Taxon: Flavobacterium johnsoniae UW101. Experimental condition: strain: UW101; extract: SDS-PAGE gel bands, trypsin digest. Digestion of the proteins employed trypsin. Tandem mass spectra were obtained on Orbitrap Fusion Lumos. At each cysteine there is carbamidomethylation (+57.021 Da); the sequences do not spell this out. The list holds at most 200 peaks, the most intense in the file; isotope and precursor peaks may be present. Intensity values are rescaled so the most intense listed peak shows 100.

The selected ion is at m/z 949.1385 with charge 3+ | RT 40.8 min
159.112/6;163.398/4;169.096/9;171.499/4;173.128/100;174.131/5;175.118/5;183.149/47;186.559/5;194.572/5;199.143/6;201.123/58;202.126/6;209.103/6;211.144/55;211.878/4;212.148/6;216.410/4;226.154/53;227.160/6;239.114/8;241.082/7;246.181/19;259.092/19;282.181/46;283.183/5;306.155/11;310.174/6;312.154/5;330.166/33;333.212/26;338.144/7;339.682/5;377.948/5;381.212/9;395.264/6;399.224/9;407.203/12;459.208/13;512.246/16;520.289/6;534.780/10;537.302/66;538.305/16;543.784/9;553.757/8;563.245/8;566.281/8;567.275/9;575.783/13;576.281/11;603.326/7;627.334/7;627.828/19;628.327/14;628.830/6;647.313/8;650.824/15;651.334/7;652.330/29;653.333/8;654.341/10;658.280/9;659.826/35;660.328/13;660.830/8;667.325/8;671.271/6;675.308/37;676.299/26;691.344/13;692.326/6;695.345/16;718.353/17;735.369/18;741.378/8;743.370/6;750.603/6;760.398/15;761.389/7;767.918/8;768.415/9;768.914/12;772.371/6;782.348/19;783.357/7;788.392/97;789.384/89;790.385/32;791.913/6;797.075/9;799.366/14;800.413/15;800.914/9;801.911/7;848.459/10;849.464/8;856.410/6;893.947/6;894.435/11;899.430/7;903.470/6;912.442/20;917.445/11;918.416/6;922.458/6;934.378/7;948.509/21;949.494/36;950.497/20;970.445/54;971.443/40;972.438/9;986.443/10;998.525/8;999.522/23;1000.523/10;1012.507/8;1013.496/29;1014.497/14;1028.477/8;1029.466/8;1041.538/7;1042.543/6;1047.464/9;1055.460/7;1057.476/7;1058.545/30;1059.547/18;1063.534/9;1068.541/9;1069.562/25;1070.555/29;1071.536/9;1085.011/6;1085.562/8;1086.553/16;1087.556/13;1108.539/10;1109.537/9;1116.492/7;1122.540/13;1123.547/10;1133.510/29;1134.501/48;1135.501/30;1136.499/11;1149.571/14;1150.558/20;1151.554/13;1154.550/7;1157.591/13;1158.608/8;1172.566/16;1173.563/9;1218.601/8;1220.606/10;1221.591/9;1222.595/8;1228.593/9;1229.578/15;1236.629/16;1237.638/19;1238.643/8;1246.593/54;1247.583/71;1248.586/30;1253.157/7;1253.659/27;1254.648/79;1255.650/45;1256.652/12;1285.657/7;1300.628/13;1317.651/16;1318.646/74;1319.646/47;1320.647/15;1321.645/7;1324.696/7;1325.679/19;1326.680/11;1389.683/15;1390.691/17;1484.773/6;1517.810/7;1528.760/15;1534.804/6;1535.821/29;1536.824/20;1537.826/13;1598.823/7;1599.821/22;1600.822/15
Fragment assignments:
a2 173.128
y12-CH4SO 1254.648
y12 1318.646
y5 537.302
b2 201.123
b11 1246.593
b9 970.445
y12 iso1 1319.646
internal PLA 282.181
y12-CH4SO iso1 1255.650
b9 iso1 971.443
internal PKGNDY 675.308
y9-CH4SO 949.494
y12 2+ 659.826
b3 330.166
y15-CH4SO 1535.821
b10 1133.510
y9 1013.496
y6 652.330
y3 333.212
y15 1599.821
y10 1150.558
y15-CH4SO iso1 1536.824
y8 912.442
y9-CH4SO iso1 950.497
y12-CH4SO 2+ 627.828
y2 246.181
y13-CH4SO 1325.679
y7-CH4SO 735.369
y13 iso1 1390.691
internal PKGND 512.246
y5 iso1 538.305
y13 2+ 695.345
y10-CH4SO 1086.553
y13 1389.683
b11-NH3 1229.578
y15 2+ 800.413
y12-H2O 2+ 650.824
y12 iso2 1320.647
y15 iso1 1600.822
y9 iso1 1014.497
y12-CH4SO 2+ iso1 628.327
y7 799.366
y11-CH4SO 1157.591
y10-CH4SO iso1 1087.556
y10 iso1 1151.554
y10 2+ 575.783
y15-CH4SO iso2 1537.826
y12 2+ iso1 660.328
b24 2+ 1300.628
b4 459.208
internal PAHT 407.203
y15-CH4SO 2+ iso1 768.914
y12-CH4SO iso2 1256.652
y13-CH4SO iso1 1326.680
internal PAH 306.155
y10 2+ iso1 576.281
y8-H2O 894.435
b11-H2O 1228.593
y10-CH4SO 2+ 543.784
y11 1221.591
y15-CH4SO 2+ 768.415
b9 iso2 972.438
y15 2+ iso1 800.914
b6-NH3 667.325
b7 741.378
y12 2+ iso2 660.830
a11 1218.601
y6 iso1 653.333
y11 iso1 1222.595
y12 iso3 1321.645
b10-NH3 1116.492
y12-CH4SO 2+ iso2 628.830
y14-NH3 2+ 743.370
internal PAHTL 520.289
internal LPLA 395.264
b2 iso1 202.126
b3-H2O 312.154
a2 iso1 174.131
internal PLA iso1 283.183
Interpretation: SIEEPKGNDYLPLAPAHTLM(+15.99)N(+0.98)GFSVK, almost certain
Calculated mass: 2844.4004 Da
Explained intensity: 52%
Cleavages seen: 18 of 25
Protein: TonB-dependent receptor (Fjoh_3901, A5FD15)
Position in protein: 612-637
Species: Flavobacterium johnsoniae
Order not fixed by the main ion series: S1-I2, P5-G7, N8-D9, P12-L13, G22-F23, V25-K26